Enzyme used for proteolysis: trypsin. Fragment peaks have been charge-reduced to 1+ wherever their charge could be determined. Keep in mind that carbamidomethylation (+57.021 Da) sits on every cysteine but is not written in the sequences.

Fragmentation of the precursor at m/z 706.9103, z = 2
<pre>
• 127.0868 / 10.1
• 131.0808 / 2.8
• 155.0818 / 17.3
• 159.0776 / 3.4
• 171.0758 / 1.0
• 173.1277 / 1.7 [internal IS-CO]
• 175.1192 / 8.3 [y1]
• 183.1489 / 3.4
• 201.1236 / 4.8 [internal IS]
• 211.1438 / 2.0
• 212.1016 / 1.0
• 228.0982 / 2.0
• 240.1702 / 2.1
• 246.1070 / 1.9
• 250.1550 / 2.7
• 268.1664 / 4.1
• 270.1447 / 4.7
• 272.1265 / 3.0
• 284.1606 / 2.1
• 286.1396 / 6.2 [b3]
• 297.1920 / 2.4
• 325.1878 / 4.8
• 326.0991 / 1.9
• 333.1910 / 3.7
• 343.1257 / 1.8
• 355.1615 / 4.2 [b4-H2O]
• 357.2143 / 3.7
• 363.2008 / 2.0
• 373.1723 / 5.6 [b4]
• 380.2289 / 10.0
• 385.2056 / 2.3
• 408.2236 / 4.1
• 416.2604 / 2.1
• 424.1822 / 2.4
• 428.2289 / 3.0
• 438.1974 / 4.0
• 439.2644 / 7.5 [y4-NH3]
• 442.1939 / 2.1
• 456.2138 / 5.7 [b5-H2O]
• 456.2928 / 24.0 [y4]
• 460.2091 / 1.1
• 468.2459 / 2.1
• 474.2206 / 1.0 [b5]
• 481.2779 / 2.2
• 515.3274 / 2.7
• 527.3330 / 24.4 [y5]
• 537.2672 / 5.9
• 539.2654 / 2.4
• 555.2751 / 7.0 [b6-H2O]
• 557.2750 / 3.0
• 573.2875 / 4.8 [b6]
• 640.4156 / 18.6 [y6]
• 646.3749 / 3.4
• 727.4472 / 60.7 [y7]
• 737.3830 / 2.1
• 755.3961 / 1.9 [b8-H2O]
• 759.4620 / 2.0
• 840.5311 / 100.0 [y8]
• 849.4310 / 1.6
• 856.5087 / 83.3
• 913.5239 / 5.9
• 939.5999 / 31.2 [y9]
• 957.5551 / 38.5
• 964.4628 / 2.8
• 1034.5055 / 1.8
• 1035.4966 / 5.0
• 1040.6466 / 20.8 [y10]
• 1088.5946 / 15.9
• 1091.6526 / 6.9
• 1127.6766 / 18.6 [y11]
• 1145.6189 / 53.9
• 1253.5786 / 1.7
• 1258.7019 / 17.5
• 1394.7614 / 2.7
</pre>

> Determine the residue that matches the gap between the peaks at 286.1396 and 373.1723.
The spacing of 87.0327 matches serine (S), whose residue mass is 87.0320.

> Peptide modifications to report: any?
No, nothing to report.

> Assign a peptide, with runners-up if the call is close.
GDISTVISLAPALR
ID confidence: 99%

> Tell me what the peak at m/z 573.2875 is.
The m/z 573.2875 peak is b6, meaning the first 6 residues (GDISTV), charge 1+.